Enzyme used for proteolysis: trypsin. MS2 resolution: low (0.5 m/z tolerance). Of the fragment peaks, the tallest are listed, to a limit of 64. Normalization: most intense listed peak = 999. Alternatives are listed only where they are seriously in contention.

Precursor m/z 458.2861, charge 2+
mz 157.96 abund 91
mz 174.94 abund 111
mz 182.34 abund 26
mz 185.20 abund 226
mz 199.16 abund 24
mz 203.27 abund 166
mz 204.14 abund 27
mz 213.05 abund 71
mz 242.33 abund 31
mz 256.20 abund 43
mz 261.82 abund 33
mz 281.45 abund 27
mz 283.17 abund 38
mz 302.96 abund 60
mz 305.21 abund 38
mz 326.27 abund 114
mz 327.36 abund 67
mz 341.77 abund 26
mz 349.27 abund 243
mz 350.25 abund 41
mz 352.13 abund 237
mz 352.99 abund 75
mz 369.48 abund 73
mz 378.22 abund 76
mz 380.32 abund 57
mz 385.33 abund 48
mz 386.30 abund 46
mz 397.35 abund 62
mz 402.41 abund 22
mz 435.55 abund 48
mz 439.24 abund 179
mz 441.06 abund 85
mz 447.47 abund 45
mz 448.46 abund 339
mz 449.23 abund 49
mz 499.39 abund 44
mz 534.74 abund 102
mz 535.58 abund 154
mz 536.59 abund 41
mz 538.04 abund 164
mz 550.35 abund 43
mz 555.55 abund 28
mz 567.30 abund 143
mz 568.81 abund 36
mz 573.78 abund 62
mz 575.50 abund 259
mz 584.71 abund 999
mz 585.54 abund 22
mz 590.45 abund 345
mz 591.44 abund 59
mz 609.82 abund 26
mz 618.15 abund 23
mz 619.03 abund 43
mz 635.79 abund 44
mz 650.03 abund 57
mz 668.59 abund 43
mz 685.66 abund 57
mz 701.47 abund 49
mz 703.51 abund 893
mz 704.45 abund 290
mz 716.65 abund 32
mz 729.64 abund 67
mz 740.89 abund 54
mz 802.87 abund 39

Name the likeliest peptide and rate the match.
IVLQLSSR, probability 98%

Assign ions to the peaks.
174.94 -> y1, 349.27 -> y3, 590.45 -> y5, 703.51 -> y6, 352.13 -> y6(2+), 213.05 -> b2, 326.27 -> b3, 567.30 -> b5, 550.35 -> b5-NH3, 185.20 -> a2, 350.25 -> y3 M+1, 591.44 -> y5 M+1, 704.45 -> y6 M+1

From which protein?
Glycosyltransferase family 4 protein (M408DRAFT_76867, A0A0C2X2T2), residues 632 to 639.

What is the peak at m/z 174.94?
The ion y1 accounts for m/z 174.94: the last residue (R), charge 1+.

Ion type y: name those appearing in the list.
y1, y3, y5 and y6.

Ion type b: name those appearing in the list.
b2, b3 and b5.